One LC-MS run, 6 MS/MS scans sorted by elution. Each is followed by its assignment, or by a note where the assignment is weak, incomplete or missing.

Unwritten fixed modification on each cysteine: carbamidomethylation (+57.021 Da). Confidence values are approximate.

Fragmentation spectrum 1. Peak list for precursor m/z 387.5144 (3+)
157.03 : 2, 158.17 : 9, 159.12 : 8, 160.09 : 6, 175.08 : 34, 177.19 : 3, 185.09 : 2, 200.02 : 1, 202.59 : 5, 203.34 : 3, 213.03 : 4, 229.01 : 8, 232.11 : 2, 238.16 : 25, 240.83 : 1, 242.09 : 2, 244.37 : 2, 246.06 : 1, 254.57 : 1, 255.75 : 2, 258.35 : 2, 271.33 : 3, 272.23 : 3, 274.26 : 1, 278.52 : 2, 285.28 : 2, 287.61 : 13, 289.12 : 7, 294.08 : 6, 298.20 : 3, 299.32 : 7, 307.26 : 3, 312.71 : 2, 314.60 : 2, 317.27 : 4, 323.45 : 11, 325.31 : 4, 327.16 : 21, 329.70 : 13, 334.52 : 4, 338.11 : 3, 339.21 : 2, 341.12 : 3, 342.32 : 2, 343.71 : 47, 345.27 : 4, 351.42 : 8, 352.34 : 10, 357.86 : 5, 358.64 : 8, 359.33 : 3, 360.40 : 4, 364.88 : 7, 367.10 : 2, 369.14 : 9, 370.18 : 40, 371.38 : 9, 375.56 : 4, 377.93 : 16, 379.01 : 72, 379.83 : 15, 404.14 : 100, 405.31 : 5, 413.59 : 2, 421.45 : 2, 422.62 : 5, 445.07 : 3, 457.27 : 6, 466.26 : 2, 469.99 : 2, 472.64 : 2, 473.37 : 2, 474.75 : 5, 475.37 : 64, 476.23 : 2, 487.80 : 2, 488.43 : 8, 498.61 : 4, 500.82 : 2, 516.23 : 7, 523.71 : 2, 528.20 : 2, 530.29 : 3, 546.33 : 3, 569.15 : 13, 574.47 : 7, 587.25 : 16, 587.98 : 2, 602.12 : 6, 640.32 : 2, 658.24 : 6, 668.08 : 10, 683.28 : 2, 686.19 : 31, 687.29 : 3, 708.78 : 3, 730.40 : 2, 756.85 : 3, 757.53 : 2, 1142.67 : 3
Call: GGDSGAAAVAN[Deamidated]GGR
Reliability: 99%
Modified residues: deamidation on N11 | Mass error: -0.4 ppm | Intensity explained: 61% | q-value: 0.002 | Protein: Major ampullate spidroin 3B variant 2 (MaSp3B2, A0A8X7BMF5) | Position in protein: 246-259 | Organism: Trichonephila clavipes
Fragment annotation: 157.03 = y1-H2O; 175.08 = y1; 202.59 = y4 2+; 232.11 = y2; 238.16 = y5 2+; 287.61 = y6 2+; 289.12 = y3; 294.08 = b8 2+; 323.45 = y7 2+; 343.71 = b9 2+; 358.64 = y8 2+; 370.18 = b10-H2O 2+; 379.01 = b10 2+; 404.14 = y4; 405.31 = y4 iso1; 422.62 = y10 2+; 445.07 = b6; 466.26 = y11 2+; 475.37 = y5; 476.23 = y5 iso1; 516.23 = b7; 569.15 = b8-H2O; 587.25 = b8; 686.19 = b9; 687.29 = b9 iso1

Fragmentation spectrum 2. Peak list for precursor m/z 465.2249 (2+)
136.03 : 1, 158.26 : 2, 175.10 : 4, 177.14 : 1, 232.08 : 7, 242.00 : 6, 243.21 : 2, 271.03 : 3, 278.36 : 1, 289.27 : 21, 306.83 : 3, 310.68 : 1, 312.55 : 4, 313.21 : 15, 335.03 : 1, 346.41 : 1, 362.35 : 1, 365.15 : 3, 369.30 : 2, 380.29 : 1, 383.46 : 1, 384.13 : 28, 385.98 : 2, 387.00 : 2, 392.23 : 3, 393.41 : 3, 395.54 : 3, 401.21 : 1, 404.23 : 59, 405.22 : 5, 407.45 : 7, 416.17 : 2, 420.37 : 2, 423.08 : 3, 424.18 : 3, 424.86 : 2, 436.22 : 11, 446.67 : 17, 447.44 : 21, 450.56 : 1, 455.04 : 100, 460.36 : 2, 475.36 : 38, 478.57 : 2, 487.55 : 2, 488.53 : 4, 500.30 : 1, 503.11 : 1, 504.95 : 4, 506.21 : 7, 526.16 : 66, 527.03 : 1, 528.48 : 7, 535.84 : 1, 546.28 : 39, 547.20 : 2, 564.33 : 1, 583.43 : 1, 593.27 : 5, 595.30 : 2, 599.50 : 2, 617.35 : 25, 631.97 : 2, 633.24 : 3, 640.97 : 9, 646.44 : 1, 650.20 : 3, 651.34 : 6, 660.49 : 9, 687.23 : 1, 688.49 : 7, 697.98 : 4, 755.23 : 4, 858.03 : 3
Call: [Formyl]-AAAAAAADGGR
Reliability: 90%
Modified residues: formylation on the N-terminus | Mass error: -1.1 ppm | Intensity explained: 69% | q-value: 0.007
Fragment annotation: 175.10 = y1; 232.08 = y2; 242.00 = b3; 271.03 = y3-H2O; 289.27 = y3; 313.21 = b4; 384.13 = b5; 404.23 = y4; 405.22 = y4 iso1; 455.04 = b6; 475.36 = y5; 526.16 = b7; 527.03 = b7 iso1; 546.28 = y6; 547.20 = y6 iso1; 617.35 = y7; 640.97 = b8; 755.23 = b10

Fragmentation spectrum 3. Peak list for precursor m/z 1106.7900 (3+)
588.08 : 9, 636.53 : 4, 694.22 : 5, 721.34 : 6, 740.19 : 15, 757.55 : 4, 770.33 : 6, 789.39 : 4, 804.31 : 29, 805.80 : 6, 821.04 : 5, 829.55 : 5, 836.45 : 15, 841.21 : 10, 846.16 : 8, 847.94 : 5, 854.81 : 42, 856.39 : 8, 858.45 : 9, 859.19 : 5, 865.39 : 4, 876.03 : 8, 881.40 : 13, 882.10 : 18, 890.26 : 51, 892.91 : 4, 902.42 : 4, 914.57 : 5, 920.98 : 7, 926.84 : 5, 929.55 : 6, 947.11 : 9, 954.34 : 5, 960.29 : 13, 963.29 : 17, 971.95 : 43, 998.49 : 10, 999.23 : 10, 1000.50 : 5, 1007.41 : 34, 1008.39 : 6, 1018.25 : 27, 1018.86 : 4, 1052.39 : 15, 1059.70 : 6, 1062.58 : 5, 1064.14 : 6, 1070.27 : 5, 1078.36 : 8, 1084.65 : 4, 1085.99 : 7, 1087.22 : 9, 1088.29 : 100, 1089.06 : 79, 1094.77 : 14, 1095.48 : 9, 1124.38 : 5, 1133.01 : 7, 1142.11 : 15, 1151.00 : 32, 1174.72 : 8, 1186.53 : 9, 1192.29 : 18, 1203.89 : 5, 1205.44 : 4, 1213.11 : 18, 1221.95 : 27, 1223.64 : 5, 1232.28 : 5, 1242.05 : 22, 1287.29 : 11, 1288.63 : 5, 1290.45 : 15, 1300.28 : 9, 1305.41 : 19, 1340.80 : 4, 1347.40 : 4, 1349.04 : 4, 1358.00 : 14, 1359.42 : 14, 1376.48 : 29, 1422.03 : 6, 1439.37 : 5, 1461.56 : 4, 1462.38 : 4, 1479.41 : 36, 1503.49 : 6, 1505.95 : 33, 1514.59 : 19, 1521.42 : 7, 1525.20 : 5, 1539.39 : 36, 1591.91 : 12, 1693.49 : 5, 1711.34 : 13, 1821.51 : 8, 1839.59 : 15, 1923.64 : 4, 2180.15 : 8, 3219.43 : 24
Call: MDGGDQNSAAASSLAYATQN[Deamidated]GDNNQDSDDLGSK
Reliability: 75%
Competing matches: MDGGDQNSAAASSLAYATQNGDN[Deamidated]NQDSDDLGSK (10%)
Too few site-determining ions to place the modification firmly.
Protein: Spider silk-constituting element SpiCE-NMi1 (SpiCE-NMi1, A0A8X6WI55) | Position in protein: 682-714 | Organism: Trichonephila clavipes
Fragment annotation (best match): 721.34 = y7; 740.19 = y14 2+; 770.33 = b16 2+; 804.31 = y15 2+; 805.80 = b17 2+; 846.16 = y16-NH3 2+ or y16-H2O 2+; 854.81 = y16 2+; 856.39 = b18 2+; 859.19 = b9-NH3; 876.03 = b9; 881.40 = y17-H2O 2+; 890.26 = y17 2+; 947.11 = b10; 963.29 = y18-NH3 2+ or y18-H2O 2+; 971.95 = y18 2+; 998.49 = y19-H2O 2+; 1007.41 = y19 2+; 1018.25 = b11; 1078.36 = y10; 1087.22 = b12-H2O; 1088.29 = b12-NH3; 1142.11 = y22-H2O 2+; 1151.00 = y22 2+; 1186.53 = y23 2+; 1192.29 = b13 or y11; 1213.11 = y24-H2O 2+; 1221.95 = y24 2+; 1242.05 = b25 2+; 1287.29 = b14-H2O; 1290.45 = b26-H2O 2+ or y12-NH3; 1305.41 = b14; 1347.40 = y13-NH3; 1349.04 = y27-H2O 2+; 1358.00 = y27 2+; 1359.42 = b15-NH3; 1376.48 = b15; 1422.03 = y28 2+; 1461.56 = y14-H2O; 1479.41 = y14; 1505.95 = b30-H2O 2+; 1514.59 = b30 2+; 1521.42 = b16-H2O; 1539.39 = b16; 1693.49 = b18-H2O; 1839.59 = b19

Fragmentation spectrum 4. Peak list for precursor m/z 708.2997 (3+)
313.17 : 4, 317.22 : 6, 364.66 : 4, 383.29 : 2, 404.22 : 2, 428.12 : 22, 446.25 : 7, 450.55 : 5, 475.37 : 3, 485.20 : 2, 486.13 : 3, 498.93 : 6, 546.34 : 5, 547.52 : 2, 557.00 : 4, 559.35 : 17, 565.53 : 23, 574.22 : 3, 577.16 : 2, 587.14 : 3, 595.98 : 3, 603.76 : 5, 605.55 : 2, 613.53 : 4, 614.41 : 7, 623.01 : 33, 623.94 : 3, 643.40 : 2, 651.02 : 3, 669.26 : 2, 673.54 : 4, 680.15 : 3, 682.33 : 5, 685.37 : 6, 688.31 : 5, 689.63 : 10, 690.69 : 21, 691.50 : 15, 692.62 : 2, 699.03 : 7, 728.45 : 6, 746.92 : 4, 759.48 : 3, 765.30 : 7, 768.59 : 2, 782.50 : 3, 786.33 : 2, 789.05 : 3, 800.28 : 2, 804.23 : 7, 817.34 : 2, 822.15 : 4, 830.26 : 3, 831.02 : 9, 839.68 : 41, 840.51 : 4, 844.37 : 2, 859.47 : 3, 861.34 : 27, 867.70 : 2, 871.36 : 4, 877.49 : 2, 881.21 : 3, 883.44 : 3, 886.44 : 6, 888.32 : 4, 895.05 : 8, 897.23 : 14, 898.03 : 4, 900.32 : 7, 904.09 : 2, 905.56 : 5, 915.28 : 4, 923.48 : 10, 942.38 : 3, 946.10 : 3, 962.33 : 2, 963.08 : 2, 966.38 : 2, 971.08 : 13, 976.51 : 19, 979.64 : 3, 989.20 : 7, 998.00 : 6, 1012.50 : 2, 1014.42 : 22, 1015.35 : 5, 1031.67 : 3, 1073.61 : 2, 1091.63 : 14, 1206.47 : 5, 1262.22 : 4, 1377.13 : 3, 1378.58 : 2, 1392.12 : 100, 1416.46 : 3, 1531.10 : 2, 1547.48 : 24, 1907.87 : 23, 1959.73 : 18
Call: QSDDGKDGNDDN[Deamidated]GNMLEGLK
Reliability: 98%
Modified residues: deamidation on N12 | Mass error: +0.8 ppm | Intensity explained: 51% | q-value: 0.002 | Protein: Spider silk-constituting element SpiCE-NMi1 (SpiCE-NMi1, A0A8X6WI55) | Position in protein: 645-664 | Organism: Trichonephila clavipes
Fragment annotation: 313.17 = b3-H2O; 317.22 = y3; 428.12 = b4-H2O; 485.20 = b5-H2O; 546.34 = y10 2+; 559.35 = y5; 565.53 = b11-H2O 2+; 574.22 = b11 2+; 603.76 = y11 2+; 623.01 = b12-H2O 2+; 689.63 = y13 2+; 690.69 = y6; 746.92 = y14 2+; 839.68 = y16 2+ or b16 2+; 861.34 = y8; 897.23 = y17 2+; 900.32 = b9-NH3; 904.09 = b17 2+; 923.48 = b18-H2O 2+; 976.51 = y9; 998.00 = y19 2+; 1014.42 = b10-H2O; 1015.35 = b10-H2O iso1; 1091.63 = y10; 1206.47 = y11; 1547.48 = b15-NH3; 1907.87 = y18; 1959.73 = b19-NH3

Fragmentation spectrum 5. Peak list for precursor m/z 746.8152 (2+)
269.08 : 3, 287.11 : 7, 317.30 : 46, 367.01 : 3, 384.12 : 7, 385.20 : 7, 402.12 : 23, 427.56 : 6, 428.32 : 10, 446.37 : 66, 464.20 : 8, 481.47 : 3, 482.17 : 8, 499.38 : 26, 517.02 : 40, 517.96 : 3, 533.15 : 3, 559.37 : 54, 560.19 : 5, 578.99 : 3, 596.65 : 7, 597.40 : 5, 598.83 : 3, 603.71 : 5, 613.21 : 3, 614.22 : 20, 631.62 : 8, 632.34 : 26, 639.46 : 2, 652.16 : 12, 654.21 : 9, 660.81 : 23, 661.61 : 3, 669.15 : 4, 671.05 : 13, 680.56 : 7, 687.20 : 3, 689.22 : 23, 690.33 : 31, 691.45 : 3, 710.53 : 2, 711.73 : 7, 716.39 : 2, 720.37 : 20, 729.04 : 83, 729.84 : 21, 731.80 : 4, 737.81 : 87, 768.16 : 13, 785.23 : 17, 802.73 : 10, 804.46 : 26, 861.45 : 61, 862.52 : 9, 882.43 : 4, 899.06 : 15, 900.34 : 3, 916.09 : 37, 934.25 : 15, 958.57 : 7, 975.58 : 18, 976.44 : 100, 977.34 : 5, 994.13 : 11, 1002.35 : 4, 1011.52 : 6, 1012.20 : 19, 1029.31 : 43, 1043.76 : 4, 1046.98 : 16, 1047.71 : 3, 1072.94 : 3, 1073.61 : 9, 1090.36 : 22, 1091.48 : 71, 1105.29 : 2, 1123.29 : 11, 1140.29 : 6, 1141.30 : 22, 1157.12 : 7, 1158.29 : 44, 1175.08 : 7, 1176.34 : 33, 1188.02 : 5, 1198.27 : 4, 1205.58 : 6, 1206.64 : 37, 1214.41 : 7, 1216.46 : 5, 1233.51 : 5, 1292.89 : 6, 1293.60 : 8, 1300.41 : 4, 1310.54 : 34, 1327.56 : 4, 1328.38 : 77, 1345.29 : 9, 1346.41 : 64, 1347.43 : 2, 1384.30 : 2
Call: DGNDDN[Deamidated]GNMLEGLK
Reliability: 99%
Modified residues: deamidation on N6 | Mass error: +0.7 ppm | Intensity explained: 57% | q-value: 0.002 | Protein: Spider silk-constituting element SpiCE-NMi1 (SpiCE-NMi1, A0A8X6WI55) | Position in protein: 651-664 | Organism: Trichonephila clavipes
Fragment annotation: 269.08 = b3-H2O; 287.11 = b3; 317.30 = y3; 384.12 = b4-H2O; 402.12 = b4; 428.32 = y4-H2O; 446.37 = y4; 517.02 = b5; 517.96 = b5 iso1; 559.37 = y5; 560.19 = y5 iso1; 614.22 = b6-H2O; 632.34 = b6; 660.81 = y12 2+; 671.05 = b7-H2O; 689.22 = b7; 690.33 = y6; 691.45 = y6 iso1; 737.81 = p-H2O 2+; 785.23 = b8-H2O; 804.46 = y7; 861.45 = y8; 862.52 = y8 iso1; 934.25 = b9; 958.57 = y9-H2O; 976.44 = y9; 977.34 = y9 iso1; 1029.31 = b10-H2O; 1091.48 = y10; 1176.34 = b11; 1206.64 = y11; 1216.46 = b12-NH3; 1233.51 = b12; 1346.41 = b13; 1347.43 = b13 iso1

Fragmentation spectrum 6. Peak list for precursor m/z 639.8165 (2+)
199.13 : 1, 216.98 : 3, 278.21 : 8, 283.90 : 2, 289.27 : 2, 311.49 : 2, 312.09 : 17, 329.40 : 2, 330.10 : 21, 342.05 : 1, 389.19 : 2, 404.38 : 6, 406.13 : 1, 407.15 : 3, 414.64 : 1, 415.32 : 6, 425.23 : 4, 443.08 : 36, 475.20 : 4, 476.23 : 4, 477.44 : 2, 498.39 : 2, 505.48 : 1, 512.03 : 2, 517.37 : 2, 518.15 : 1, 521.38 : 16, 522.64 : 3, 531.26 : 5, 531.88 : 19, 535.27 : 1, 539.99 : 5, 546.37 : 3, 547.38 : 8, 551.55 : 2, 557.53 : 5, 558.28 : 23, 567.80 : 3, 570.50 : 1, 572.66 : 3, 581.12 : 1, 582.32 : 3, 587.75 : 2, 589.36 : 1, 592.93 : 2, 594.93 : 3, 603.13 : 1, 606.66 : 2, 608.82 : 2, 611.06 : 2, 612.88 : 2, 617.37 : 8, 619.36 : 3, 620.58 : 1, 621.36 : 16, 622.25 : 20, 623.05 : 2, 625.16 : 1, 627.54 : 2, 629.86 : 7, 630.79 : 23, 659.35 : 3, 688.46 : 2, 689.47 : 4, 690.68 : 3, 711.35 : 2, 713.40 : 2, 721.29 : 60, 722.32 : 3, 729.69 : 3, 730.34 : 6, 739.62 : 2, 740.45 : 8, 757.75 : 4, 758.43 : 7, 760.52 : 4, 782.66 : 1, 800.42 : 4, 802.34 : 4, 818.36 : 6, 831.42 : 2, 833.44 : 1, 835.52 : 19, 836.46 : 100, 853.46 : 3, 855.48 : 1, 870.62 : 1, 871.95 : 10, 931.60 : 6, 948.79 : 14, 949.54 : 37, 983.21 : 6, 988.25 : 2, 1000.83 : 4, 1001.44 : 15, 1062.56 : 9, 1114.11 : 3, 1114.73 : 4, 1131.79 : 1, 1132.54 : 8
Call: DTLIN[Deamidated]SINEMK
Reliability: 99%
Modified residues: deamidation on N5 | Mass error: +0.9 ppm | Intensity explained: 61% | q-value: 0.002
Fragment annotation: 216.98 = b2; 278.21 = y2; 312.09 = b3-H2O; 330.10 = b3; 407.15 = y3; 415.32 = a4; 425.23 = b4-H2O; 443.08 = b4; 521.38 = y4; 531.88 = y9 2+; 558.28 = b5; 630.79 = p-H2O 2+; 721.29 = y6; 722.32 = y6 iso1; 740.45 = b7-H2O; 758.43 = b7; 818.36 = y7-H2O; 836.46 = y7; 931.60 = y8-H2O; 949.54 = y8; 1001.44 = b9; 1062.56 = y9; 1132.54 = b10

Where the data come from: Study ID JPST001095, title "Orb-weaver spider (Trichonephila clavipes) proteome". Sample species: Trichonephila clavipes. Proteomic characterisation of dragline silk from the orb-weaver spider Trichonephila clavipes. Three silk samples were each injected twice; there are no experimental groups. The sample: material: dragline silk. Proteins were proteolysed with trypsin. Data acquired on LTQ Orbitrap. MS2 resolution: low (0.5 m/z tolerance).